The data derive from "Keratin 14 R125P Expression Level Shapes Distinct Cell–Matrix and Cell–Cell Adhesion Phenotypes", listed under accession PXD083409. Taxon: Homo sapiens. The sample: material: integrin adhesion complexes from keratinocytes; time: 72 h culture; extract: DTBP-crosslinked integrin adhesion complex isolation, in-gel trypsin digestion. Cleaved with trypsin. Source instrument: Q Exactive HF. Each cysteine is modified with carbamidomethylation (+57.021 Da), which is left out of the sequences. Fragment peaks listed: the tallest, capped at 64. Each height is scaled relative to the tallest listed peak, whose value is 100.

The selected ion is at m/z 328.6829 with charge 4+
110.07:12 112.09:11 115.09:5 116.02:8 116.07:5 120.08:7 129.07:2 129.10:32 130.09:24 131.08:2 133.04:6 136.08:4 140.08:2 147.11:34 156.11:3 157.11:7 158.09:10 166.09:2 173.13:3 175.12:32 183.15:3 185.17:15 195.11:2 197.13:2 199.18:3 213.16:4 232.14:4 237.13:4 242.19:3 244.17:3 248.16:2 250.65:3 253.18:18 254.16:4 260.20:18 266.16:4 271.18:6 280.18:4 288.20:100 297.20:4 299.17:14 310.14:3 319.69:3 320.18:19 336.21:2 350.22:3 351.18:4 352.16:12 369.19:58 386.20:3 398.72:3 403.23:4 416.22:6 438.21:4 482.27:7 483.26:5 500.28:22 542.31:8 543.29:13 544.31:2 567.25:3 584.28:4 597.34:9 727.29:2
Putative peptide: IVHKGDECILK, very likely, 90%
Molecular formula: C57H98N16O17S
Bonds covered: 4 of 10
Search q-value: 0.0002
Measured neutral mass: 1310.702 Da
Order not fixed by the main ion series: I1-V2, K4-I9
Peak annotations:
110.07  imm(H)
129.10  y1-H2O
130.09  y1-NH3
133.04  imm(C(cam))
147.11  y1
185.17  a2
213.16  b2
242.19  y2-H2O
260.20  y2
350.22  b3